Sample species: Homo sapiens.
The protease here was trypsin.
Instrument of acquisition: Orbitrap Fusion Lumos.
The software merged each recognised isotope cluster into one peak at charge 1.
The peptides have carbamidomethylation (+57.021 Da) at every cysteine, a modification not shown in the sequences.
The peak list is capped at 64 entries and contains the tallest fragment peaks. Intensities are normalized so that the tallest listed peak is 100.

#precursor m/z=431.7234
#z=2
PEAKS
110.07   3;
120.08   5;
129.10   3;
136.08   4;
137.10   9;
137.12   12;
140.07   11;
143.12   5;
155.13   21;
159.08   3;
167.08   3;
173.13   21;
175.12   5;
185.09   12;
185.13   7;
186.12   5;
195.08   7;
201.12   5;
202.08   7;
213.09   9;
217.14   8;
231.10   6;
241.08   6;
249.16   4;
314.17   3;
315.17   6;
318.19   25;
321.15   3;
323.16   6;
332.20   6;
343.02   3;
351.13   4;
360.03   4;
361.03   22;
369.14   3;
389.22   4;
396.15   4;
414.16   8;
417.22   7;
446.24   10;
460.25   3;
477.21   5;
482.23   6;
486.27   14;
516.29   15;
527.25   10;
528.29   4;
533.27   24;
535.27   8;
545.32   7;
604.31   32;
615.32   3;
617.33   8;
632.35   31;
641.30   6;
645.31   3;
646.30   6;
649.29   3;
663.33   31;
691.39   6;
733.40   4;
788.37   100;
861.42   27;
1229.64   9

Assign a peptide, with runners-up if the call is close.
ETSNLYK(+8.01) (99%)

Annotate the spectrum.
136.08 [imm(Y)], 137.12 [y1-18], 155.13 [y1], 213.09 [b2-18], 231.10 [b2], 315.17 [SNL internal], 318.19 [y2], 414.16 [b4-18], 527.25 [b5-18], 528.29 [y4-17], 545.32 [y4], 615.32 [y5-17], 632.35 [y5], 733.40 [y6]